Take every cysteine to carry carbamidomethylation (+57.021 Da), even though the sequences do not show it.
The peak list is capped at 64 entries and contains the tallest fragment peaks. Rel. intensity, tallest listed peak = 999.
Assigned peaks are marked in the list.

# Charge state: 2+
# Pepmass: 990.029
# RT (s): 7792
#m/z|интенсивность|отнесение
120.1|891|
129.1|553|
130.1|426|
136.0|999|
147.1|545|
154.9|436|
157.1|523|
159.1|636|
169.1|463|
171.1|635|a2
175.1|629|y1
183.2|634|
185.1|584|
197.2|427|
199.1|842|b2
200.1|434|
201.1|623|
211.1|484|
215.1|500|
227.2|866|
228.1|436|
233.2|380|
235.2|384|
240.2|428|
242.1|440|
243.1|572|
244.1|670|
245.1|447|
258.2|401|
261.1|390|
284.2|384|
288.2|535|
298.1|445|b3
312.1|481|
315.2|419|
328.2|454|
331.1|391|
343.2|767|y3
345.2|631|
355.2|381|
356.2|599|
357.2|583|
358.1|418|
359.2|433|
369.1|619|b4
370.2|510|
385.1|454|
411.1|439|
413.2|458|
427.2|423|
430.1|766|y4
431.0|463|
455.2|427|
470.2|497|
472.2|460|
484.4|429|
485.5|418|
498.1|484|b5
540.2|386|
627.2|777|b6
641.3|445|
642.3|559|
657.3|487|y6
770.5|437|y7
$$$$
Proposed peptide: (-18.01)-ESVAEELLENLLQVSPAR
Posterior probability: 75%
Neutral mass: 1978.043 Da

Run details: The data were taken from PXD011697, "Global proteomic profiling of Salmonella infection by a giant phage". The sample is from Salmonella phage SPN3US. Experimental condition: material: cells; medium: M9CA medium with glucose. Proteins were subjected to digestion with trypsin. The instrument in this experiment was Orbitrap Fusion Lumos. Fragments were measured at unit resolution, so match them within 0.5 m/z.